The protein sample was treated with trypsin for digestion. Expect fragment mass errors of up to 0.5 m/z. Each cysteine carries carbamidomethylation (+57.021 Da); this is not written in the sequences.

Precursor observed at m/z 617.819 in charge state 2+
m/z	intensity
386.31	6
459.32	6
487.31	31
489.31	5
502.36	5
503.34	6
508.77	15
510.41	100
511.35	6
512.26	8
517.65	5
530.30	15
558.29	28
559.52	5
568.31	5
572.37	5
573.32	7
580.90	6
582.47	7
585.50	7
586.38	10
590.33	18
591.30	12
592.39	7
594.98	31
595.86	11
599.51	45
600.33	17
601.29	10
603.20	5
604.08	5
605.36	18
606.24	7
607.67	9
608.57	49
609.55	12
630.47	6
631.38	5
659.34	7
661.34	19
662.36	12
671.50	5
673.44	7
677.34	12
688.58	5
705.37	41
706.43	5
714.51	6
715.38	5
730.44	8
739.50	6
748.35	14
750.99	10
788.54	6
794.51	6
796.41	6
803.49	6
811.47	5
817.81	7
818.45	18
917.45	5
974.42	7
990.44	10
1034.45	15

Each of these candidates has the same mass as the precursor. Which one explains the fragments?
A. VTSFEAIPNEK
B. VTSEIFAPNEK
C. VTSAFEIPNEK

The peptide is VTSEIFAPNEK (B).

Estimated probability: 99%
Assigned peaks: 487.31 [y4]; 508.77 [y9-H2O(2+)]; 512.26 [b5-H2O]; 530.30 [b5]; 558.29 [y5]; 568.31 [y10(2+)]; 608.57 [p-H2O(2+)]; 659.34 [b6-H2O]; 677.34 [b6]; 705.37 [y6]; 706.43 [y6 isotope]; 730.44 [b7-H2O]; 748.35 [b7]; 818.45 [y7]; 1034.45 [y9]